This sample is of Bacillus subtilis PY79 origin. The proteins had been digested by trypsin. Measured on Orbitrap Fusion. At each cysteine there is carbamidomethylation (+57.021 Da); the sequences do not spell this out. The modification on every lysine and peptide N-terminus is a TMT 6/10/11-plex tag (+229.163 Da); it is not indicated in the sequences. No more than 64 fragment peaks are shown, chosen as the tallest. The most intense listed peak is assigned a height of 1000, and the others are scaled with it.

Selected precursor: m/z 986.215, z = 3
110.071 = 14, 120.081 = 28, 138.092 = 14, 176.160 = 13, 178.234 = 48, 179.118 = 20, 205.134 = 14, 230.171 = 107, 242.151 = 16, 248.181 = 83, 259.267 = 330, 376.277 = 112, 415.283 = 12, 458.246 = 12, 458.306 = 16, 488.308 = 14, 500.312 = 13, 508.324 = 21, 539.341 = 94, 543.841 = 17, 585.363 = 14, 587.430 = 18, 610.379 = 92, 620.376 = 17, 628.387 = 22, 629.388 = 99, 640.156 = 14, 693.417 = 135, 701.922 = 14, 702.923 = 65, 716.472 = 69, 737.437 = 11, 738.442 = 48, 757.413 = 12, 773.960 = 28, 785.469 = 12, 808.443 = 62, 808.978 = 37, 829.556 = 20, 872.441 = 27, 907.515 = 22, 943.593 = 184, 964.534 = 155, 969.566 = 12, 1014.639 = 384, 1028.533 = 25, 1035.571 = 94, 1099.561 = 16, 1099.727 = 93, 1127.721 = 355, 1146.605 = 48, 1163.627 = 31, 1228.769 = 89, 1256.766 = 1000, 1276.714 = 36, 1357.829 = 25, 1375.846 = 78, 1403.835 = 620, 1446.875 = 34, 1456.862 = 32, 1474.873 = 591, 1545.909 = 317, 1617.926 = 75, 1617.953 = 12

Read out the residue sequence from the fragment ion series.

The precursor's neutral mass is 2955.623 Da, given m/z 986.215 and charge 3+.

y series | from C-terminus | start H2O + H+ (19.018):
y1 376.277: +357.259 = K(+229.16)
y2 539.341: +163.064 = Y
y3 610.379: +71.038 = A
y4 757.413: +147.034 = M(+15.99)
y5 872.441: +115.028 = D
y 1028.533: +156.092 = perhaps R, or G + V (order unknown)
y 1099.561: +71.028 = A
The gap from the last y ion to the whole peptide (MH+) is 1857.07, which corresponds to an unresolved gap

In the b series, reading runs from the N-terminus and begins at a proton (1.007):
b1 587.430: +586.423 = K(+229.16) with the terminal +229.16
b2 716.472: +129.042 = E
b3 829.556: +113.084 = L/I
b4 943.593: +114.037 = N
b5 1014.639: +71.046 = A
b6 1127.721: +113.082 = L/I
b7 1256.766: +129.045 = E
b8 1403.835: +147.069 = F
b9 1474.873: +71.038 = A
b10 1545.909: +71.036 = A

From b 1545.909, y 1099.561 and the neutral mass: 312.17 = an unresolved gap

Putting the steps together: KELNALEFAA{312.17}A{156.092}DM(+15.99)AYK. This is not a full sequence. Any L could be I.

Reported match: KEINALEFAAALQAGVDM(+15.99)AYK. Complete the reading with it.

ALQ weighs 312.180, for the gap of 312.17.
GV weighs 156.090, for the gap of 156.092.
Its calculated mass is 2955.635 Da, and the precursor gives 2955.623.

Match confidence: 0.99
Annotated peaks: 120.081 = Imm-F | 230.171 = cleaved tag | 242.151 = internal-LQ | 376.277 = y1 | 415.283 = b3++ | 539.341 = y2 | 587.430 = b1 | 610.379 = y3 | 620.376 = b7-NH3++ | 693.417 = b8-H2O++ | 716.472 = b2 | 757.413 = y4 | 808.443 = y5-CH4SO | 808.978 = b11++ | 829.556 = b3 | 872.441 = y5 | 907.515 = y6-CH4SO | 943.593 = b4 | 964.534 = y7-CH4SO | 1014.639 = b5 | 1028.533 = y7 | 1035.571 = y8-CH4SO | 1099.561 = y8 | 1099.727 = a6 | 1127.721 = b6 | 1163.627 = y9-CH4SO | 1228.769 = a7 | 1256.766 = b7 | 1276.714 = y10-CH4SO | 1375.846 = a8 | 1403.835 = b8 | 1446.875 = a9 | 1456.862 = b9-H2O | 1474.873 = b9 | 1545.909 = b10